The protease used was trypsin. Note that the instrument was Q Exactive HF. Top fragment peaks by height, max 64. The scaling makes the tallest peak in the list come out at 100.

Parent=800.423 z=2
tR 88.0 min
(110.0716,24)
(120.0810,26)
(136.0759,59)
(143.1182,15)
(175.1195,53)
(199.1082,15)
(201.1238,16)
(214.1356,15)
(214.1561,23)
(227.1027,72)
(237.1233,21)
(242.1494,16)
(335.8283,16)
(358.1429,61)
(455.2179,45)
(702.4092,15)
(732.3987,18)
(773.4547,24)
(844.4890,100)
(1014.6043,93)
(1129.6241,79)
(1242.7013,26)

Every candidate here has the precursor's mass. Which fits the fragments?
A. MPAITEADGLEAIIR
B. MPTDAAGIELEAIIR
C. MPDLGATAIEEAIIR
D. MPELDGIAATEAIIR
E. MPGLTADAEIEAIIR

MPELDGIAATEAIIR, choice D.

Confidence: secure
Marked peaks:
y8	844.49
y10	1014.60
y11	1129.62
int(PE)	227.10
b3	358.14
y1	175.12
int(PELD)	455.22
y12	1242.70
y7	773.45
int(GIA)	242.15
y6	702.41
int(PE-CO)	199.11